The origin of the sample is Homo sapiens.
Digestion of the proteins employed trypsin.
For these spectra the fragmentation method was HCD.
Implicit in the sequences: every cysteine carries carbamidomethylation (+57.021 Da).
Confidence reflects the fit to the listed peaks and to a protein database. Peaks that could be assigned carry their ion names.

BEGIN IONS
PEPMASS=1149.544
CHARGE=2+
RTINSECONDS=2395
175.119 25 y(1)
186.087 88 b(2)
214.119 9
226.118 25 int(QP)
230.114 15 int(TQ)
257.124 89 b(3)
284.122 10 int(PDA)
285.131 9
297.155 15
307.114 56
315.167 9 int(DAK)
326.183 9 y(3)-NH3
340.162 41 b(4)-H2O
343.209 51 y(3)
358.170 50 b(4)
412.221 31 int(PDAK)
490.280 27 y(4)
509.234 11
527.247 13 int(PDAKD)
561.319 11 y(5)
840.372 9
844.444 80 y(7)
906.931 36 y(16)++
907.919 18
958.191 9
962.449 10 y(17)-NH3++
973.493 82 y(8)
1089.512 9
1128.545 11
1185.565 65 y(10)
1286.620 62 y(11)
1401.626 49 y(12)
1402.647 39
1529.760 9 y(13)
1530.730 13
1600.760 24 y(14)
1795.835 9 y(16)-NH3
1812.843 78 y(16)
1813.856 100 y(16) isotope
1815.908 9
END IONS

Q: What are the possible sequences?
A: (carb)-AAATQPDAKDTPDEPWAFPAR
Est. probability: 99%
Alternatives: nothing close

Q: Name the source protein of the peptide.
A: Staphylococcal nuclease domain-containing protein 1 (SND1, Q7KZF4), residues 63 to 83.

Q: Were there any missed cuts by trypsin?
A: 1, on the C-terminal side of K9.

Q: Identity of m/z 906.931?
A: Peak at m/z 906.931, assigned y(16)++: the last 16 residues (PDAKDTPDEPWAFPAR), charge 2+.